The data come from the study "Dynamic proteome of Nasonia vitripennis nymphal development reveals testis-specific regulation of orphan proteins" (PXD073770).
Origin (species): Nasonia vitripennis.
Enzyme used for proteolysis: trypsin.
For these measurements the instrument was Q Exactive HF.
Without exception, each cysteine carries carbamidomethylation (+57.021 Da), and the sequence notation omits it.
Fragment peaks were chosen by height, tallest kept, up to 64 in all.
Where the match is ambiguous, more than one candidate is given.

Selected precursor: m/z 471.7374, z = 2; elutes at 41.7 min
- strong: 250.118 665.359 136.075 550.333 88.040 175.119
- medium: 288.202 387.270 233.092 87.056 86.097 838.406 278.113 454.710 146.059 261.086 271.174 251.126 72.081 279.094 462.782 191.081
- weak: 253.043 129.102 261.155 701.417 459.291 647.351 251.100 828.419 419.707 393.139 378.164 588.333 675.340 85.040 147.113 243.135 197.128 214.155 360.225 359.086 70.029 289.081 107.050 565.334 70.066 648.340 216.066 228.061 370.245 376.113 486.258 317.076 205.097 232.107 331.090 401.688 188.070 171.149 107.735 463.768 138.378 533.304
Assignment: NYDYVIR
Match confidence: 0.99
Other candidates: none found
PTMs: none
Mass error: -0.5 ppm
Cleavages seen: 6 of 6
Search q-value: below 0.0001
Organism: Nasonia vitripennis
Precursor neutral mass: 941.460 Da
Matched peaks:
| m/z | ion |
|---|---|
| 250.118 | a2 |
| 665.359 | y5 |
| 136.075 | imm Y |
| 550.333 | y4 |
| 88.040 | imm D |
| 175.119 | y1 |
| 288.202 | y2 |
| 387.270 | y3 |
| 87.056 | a1 |
| 86.097 | imm L/I |
| 278.113 | b2 |
| 261.086 | b2-17 |
| 271.174 | y2-17 |
| 72.081 | imm V |
| 647.351 | y5-18 |
| 828.419 | y6 |
| 393.139 | b3 |
| 378.164 | int DYV |
| 370.245 | y3-17 |
| 376.113 | b3-17 |
| 533.304 | y4-17 |